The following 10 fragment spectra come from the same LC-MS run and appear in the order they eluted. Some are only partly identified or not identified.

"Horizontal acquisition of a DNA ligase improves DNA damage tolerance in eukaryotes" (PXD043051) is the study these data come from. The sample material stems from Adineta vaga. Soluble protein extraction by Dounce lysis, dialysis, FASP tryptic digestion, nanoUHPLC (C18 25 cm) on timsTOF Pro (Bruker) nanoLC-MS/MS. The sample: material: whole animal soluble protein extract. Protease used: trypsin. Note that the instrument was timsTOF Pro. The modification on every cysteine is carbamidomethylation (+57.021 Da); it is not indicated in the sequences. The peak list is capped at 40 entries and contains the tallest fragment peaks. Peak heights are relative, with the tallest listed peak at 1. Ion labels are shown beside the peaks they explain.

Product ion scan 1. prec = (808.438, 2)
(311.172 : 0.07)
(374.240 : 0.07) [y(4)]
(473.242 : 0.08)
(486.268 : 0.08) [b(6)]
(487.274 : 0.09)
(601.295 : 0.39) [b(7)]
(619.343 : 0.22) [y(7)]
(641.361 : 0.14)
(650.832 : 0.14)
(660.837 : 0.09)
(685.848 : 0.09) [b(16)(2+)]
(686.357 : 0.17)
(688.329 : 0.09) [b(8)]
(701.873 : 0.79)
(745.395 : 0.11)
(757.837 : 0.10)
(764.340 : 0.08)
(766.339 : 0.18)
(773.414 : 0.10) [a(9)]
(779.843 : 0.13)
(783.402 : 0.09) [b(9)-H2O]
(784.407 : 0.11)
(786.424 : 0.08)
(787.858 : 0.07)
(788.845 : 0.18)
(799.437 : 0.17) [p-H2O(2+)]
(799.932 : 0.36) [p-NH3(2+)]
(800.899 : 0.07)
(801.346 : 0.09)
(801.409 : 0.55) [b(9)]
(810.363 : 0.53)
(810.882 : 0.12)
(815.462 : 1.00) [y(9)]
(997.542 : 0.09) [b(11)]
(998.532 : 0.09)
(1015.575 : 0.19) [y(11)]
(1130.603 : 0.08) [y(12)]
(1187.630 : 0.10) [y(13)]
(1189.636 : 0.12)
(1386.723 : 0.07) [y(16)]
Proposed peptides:
#1 KTAGAGDSLPVSSAGAVK (almost certain)
Share of listed intensity explained: 51% | Cleavages seen: 9 of 17

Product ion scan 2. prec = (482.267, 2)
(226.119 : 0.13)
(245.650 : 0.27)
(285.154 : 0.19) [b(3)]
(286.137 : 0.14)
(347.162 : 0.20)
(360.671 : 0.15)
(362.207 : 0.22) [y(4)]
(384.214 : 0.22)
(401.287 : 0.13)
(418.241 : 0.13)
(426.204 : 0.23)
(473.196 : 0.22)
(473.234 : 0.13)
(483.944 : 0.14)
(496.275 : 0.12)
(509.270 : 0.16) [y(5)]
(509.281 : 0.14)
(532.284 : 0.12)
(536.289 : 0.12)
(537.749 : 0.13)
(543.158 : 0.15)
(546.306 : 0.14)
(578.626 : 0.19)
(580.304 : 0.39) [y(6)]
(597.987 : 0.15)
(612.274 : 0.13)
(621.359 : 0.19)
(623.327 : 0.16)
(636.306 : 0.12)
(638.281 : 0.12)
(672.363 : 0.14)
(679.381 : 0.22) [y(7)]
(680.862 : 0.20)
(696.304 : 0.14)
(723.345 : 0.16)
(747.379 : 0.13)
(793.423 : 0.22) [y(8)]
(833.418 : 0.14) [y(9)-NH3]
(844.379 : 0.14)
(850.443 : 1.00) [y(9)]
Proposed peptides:
#1 LGNVAFASGK (almost certain)
Share of listed intensity explained: 34% | Cleavages seen: 6 of 9

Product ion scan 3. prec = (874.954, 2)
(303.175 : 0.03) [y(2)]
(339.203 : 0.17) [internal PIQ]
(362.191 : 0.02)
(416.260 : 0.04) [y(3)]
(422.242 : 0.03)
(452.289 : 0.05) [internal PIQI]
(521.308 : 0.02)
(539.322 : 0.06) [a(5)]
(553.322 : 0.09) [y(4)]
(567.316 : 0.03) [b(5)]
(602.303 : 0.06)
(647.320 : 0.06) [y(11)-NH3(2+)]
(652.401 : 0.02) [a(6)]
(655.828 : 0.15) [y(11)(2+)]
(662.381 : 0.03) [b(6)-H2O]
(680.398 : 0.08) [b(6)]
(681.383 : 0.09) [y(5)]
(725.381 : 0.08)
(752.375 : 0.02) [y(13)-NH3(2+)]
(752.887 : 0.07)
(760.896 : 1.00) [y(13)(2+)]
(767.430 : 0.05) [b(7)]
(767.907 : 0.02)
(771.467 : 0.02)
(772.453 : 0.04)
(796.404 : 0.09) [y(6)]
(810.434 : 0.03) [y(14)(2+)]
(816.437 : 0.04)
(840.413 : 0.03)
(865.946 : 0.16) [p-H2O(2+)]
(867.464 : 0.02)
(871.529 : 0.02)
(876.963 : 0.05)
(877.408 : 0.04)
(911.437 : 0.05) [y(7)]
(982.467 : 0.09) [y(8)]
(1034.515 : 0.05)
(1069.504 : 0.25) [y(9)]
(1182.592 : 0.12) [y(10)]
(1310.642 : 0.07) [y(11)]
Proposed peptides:
#1 EVPIQISADDQHLQR (almost certain)
Share of listed intensity explained: 82% | Cleavages seen: 12 of 14

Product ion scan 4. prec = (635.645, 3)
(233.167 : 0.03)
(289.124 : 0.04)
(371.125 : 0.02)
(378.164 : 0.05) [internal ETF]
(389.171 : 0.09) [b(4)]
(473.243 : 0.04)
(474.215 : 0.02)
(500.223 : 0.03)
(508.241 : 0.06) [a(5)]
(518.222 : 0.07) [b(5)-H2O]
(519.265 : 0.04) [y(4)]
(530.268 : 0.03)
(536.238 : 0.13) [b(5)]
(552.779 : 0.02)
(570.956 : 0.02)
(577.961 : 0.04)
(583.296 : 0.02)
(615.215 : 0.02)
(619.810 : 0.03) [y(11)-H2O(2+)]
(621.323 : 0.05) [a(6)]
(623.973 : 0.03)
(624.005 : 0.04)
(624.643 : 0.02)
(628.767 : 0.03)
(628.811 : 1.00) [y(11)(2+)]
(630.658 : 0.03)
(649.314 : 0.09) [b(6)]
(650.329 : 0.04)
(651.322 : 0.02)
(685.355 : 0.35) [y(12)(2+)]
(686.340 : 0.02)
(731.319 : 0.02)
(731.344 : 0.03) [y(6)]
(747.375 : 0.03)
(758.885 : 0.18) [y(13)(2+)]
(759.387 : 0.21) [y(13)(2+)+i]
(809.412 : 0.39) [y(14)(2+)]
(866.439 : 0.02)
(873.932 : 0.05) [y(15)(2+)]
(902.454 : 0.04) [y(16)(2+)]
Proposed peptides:
#1 TGETFIPGSQRPDGTWR (almost certain)
Share of listed intensity explained: 82% | Cleavages seen: 8 of 16

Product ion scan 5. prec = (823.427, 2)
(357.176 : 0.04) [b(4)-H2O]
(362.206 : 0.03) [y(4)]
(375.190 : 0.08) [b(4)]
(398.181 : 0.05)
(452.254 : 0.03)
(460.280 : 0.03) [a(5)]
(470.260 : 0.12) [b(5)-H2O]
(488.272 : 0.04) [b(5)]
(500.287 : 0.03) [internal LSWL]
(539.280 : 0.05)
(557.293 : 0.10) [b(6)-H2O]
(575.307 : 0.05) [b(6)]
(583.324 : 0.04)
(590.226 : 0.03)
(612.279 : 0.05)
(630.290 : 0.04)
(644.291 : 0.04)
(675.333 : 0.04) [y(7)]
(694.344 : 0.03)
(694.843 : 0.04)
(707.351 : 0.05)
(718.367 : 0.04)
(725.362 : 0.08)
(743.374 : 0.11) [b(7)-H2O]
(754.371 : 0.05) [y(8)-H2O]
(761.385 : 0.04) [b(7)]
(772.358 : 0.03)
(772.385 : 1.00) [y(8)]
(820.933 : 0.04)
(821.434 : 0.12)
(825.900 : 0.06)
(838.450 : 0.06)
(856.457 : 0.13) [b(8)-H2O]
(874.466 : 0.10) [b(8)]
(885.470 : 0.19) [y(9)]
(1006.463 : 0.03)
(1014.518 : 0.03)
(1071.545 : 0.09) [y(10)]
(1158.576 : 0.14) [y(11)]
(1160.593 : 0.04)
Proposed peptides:
#1 SSVTLSWLPPTDTGGK (highly likely)
Share of listed intensity explained: 71% | Cleavages seen: 7 of 15

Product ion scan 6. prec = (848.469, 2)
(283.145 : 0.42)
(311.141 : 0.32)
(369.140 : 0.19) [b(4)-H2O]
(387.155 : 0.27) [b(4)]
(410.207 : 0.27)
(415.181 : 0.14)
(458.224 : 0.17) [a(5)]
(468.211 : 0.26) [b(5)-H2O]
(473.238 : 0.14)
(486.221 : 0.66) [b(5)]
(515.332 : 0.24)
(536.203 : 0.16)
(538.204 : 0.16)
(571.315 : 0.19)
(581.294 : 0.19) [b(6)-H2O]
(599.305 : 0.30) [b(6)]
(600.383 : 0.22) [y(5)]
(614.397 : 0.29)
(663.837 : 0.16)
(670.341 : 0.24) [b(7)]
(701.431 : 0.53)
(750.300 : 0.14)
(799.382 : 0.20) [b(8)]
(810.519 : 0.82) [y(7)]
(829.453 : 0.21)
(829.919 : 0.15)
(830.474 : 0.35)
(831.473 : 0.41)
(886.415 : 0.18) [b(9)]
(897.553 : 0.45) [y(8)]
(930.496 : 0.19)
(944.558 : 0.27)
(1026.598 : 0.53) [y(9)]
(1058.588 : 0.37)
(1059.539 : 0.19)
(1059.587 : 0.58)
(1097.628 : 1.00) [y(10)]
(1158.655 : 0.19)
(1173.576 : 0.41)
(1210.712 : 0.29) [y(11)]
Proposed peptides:
#1 EAADVIAESPIALQLR (highly likely)
Share of listed intensity explained: 48% | Cleavages seen: 7 of 15
Probably mixed in: MSTTDVDLESVLQVR (2+), giving 515.332 [y(4)]; 536.203 [b(5)]; 614.397 [y(5)]; 701.431 [y(6)]; 750.300 [b(7)]; 830.474 [y(7)]; 1058.588 [y(9)]

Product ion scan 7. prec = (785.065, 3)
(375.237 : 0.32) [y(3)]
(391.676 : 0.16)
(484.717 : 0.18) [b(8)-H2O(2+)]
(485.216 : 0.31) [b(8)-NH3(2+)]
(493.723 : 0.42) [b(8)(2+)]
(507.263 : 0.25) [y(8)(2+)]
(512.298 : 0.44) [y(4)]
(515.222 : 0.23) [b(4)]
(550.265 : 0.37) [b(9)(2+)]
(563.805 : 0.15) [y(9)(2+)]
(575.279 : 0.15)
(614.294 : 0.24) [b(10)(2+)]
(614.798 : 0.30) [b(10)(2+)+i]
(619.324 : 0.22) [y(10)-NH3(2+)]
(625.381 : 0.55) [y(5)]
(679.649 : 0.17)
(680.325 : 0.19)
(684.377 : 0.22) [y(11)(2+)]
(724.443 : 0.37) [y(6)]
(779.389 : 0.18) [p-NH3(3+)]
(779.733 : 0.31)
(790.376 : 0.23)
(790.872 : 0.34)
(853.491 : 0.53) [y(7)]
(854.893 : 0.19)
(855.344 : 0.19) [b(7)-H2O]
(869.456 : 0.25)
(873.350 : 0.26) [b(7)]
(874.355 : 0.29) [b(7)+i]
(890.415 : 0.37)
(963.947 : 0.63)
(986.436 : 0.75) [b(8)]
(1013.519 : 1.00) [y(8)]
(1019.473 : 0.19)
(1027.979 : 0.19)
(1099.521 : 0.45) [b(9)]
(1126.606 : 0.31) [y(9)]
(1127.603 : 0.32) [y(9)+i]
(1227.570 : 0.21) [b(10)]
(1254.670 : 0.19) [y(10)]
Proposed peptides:
#1 DRNEPCTIIQICEVIHSIR (almost certain)
Share of listed intensity explained: 73% | Cleavages seen: 11 of 18

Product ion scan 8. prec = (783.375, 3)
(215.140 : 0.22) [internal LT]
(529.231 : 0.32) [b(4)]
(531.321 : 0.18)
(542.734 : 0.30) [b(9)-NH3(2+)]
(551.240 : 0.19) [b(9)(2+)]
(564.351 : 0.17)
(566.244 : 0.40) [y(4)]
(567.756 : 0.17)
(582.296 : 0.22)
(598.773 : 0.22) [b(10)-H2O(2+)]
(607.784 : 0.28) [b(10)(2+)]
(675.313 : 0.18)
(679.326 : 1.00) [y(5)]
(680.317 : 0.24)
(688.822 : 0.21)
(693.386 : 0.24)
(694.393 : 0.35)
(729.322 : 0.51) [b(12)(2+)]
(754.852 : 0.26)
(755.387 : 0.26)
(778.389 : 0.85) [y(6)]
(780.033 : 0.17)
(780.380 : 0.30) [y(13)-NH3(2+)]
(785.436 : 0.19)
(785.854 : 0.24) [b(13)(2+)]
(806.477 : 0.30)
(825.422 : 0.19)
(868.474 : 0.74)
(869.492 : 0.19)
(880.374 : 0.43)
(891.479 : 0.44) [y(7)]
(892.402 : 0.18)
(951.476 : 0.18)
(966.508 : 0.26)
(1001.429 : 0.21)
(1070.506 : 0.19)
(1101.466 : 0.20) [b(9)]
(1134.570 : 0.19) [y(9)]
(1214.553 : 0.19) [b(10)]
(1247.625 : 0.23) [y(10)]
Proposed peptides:
#1 M(ox)MIHNEDLTLNELVLMMER (about even)
#2 MM(ox)IHNEDLTLNELVLMMER (less likely)
The doubt is over which residue is modified.

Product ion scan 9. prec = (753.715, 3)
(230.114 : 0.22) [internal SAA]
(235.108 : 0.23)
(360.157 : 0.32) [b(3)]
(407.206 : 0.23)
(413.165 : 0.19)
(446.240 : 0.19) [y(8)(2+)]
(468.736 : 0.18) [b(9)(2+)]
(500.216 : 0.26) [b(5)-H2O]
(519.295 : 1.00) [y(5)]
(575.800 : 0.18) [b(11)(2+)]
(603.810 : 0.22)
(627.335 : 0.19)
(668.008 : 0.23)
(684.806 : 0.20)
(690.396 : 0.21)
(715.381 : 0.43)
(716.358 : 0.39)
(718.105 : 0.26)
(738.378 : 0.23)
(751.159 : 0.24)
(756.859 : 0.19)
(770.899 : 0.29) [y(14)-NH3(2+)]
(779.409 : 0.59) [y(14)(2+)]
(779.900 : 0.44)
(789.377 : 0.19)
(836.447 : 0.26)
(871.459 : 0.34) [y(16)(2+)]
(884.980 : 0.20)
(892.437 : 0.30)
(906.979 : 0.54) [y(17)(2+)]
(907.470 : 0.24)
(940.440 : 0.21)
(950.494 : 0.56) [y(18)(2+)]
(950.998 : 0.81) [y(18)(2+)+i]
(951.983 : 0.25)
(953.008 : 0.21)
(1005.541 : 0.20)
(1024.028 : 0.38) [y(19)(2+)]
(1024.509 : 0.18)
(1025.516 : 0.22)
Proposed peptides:
#1 DPFSAALPHLTMSCIVPFAGK (highly likely)
Share of listed intensity explained: 48% | Cleavages seen: 9 of 20

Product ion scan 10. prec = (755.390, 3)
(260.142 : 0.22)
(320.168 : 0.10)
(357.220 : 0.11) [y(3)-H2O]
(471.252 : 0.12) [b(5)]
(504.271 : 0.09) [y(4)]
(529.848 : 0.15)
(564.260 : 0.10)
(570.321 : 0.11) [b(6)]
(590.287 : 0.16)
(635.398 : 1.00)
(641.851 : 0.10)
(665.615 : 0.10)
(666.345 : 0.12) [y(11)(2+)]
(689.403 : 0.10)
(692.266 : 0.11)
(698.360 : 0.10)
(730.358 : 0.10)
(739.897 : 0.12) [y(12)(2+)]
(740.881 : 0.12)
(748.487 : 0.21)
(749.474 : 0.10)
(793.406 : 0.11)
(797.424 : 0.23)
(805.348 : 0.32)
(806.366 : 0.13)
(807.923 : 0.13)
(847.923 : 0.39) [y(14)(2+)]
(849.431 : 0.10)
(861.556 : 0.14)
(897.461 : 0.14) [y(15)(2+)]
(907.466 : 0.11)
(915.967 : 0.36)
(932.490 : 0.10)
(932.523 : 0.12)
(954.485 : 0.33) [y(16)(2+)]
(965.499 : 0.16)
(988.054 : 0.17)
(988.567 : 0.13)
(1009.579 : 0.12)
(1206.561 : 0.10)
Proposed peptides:
#1 SGVINVSEFVDAWLKDESIR (highly likely)
Share of listed intensity explained: 22% | Cleavages seen: 6 of 19